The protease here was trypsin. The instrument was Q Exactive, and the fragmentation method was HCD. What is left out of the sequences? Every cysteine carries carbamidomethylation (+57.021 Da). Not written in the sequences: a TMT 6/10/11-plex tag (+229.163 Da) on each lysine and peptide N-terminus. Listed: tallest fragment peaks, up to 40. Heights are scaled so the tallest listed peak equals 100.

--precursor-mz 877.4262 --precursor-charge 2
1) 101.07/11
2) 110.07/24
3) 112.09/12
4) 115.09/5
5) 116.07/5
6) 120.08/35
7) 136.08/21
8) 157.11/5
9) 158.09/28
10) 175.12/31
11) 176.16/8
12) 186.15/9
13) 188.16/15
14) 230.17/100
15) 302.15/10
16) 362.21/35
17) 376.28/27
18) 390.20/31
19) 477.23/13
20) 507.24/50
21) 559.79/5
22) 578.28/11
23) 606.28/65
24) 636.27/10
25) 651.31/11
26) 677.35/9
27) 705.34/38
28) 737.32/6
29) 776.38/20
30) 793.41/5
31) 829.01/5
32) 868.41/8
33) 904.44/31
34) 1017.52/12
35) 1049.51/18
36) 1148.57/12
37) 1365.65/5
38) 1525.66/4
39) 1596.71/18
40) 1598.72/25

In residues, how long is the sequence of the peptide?
Its length is 14 residues.

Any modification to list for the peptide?
None.

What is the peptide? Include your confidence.
1. CSEVAQLTEGMSGR (prob. 99%)

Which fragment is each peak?
230.17: whole tag
606.28: b3+
507.24: y5+
705.34: b4+
362.21: a1+
390.20: b1+
904.44: b6+
175.12: y1+
158.09: y1-NH3+
776.38: b5+
1049.51: y10+
477.23: b2+
1017.52: b7+
112.09: R-NH3 immonium
1148.57: y11+
101.07: Q immonium
578.28: a3+
302.15: y3-NH3+
636.27: y6+
677.35: a4+
868.41: parent-H2O++
737.32: y7+
157.11: y1-H2O+

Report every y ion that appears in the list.
y1, y5, y6, y7, y10 and y11.

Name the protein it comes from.
ATPase family AAA domain-containing protein 3A (Atad3a, Q925I1), residues 514 to 527.

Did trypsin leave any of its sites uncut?
The peptide contains none.